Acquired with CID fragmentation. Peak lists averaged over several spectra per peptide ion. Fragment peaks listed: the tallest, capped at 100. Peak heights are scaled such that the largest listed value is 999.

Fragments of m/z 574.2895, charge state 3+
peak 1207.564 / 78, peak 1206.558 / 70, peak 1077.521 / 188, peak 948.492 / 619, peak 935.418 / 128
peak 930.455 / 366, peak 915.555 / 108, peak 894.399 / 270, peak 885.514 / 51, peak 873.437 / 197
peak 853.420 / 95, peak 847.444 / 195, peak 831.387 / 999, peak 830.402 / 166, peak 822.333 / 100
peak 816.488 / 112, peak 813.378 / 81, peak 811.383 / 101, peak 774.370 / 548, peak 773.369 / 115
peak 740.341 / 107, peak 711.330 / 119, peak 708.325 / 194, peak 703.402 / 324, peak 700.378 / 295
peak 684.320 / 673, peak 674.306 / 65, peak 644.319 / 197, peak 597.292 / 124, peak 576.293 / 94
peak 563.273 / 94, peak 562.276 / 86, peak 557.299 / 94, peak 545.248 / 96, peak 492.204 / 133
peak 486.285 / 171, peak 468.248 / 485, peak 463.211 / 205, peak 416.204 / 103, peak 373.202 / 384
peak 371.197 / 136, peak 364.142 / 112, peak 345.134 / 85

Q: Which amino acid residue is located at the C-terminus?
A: Lysine (K).

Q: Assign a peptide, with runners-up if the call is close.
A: VSLSGAEFVFSEPHSK
Estimated probability: 0.99
Could also be: none

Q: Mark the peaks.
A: y7 = 831.387 | y6 = 684.320 | y4 = 468.248 | y8 = 930.455 | internal VFSE = 463.211 | b7 = 644.319 | y9 = 1077.521 | y3 = 371.197 | y5 = 597.292 | y13 2+ = 711.330 | b8-H2O = 773.369 | internal FSE = 364.142 | y7 2+ = 416.204 | y15 2+ = 811.383 | internal SGAE = 345.134 | y7-H2O = 813.378 | y10 M+1 = 1207.564 | y10 = 1206.558

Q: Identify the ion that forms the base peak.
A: The ion y7 gives the peak at m/z 831.387; it corresponds to the last 7 residues (FSEPHSK), charge 1+.

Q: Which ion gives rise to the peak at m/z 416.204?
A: m/z 416.204 is due to y7 2+, that is, the last 7 residues (FSEPHSK), charge 2+.

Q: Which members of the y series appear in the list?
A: y3, y4, y5, y6, y7, y8, y9, y10, y13 and y15.